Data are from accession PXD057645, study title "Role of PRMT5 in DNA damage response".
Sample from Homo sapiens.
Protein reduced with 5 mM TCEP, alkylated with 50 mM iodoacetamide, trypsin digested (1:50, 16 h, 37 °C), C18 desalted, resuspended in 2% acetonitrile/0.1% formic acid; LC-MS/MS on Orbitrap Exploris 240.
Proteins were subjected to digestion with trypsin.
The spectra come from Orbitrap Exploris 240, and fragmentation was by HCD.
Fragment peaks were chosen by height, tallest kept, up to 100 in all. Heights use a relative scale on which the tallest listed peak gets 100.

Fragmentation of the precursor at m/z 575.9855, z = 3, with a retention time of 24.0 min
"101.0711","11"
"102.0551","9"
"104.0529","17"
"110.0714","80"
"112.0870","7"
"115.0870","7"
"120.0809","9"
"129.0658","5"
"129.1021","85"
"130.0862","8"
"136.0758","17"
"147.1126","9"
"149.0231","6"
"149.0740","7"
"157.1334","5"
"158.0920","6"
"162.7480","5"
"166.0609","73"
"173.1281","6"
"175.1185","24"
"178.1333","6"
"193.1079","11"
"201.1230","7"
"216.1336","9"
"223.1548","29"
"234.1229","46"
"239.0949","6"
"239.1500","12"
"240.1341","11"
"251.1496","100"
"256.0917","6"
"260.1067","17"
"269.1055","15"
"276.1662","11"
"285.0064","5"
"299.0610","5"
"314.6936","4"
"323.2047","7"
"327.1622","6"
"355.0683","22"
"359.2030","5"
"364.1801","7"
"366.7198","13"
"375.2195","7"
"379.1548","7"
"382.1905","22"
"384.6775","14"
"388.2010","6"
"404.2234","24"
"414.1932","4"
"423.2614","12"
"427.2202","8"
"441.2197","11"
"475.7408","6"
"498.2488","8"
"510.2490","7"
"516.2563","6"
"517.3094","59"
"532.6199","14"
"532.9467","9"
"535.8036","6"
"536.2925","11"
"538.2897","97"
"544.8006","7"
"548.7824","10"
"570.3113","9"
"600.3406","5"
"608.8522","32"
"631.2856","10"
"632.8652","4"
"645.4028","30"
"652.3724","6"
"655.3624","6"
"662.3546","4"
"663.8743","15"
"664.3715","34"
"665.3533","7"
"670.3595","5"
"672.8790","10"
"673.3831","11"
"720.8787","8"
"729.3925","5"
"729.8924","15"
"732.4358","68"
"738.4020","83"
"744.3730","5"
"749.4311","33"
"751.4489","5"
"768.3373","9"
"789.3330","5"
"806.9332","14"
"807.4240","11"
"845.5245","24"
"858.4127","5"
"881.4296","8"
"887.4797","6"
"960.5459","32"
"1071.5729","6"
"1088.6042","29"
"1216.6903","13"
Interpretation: IHMQKQDLSKLQTR
ID confidence: 99%
Calculated monoisotopic mass: 1724.9356 Da
Matched intensity: 64%
Protein: Ribosome production factor 2 homolog (RPF2, Q9H7B2)
Location: 266-279
Organism: Homo sapiens
Residues the ladder does not order: none
Peak annotations:
m/z 101.0711: imm. Q
m/z 104.0529: imm. M
m/z 110.0714: imm. H
m/z 112.0870: imm. R-NH3
m/z 158.0920: y1-NH3+
m/z 173.1281: internal LS-CO
m/z 175.1185: y1+
m/z 201.1230: internal LS
m/z 216.1336: internal SK
m/z 223.1548: a2+
m/z 251.1496: b2+
m/z 260.1067: internal MQ
m/z 269.1055: internal HM
m/z 276.1662: y2+
m/z 314.6936: y5-NH3++
m/z 323.2047: y5++
m/z 364.1801: b3-H2O+
m/z 366.7198: y6++
m/z 382.1905: b3+
m/z 388.2010: internal MQK
m/z 404.2234: y3+
m/z 423.2614: y7++
m/z 441.2197: b7++
m/z 510.2490: b4+
m/z 516.2563: internal MQKQ
m/z 517.3094: y4+
m/z 535.8036: y9-H2O++
m/z 536.2925: y9-NH3++
m/z 538.2897: y13+++
m/z 544.8006: y9++
m/z 570.3113: parent-NH3+++
m/z 600.3406: y10-NH3++
m/z 608.8522: y10++
m/z 645.4028: y5+
m/z 663.8743: y11-H2O++
m/z 664.3715: y11-NH3++
m/z 672.8790: y11++
m/z 673.3831: y11++ isotope
m/z 729.3925: y12-H2O++
m/z 729.8924: y12-NH3++
m/z 732.4358: y6+
m/z 738.4020: y12++
m/z 806.9332: y13++
m/z 845.5245: y7+
m/z 881.4296: b7+
m/z 960.5459: y8+
m/z 1071.5729: y9-NH3+
m/z 1088.6042: y9+
m/z 1216.6903: y10+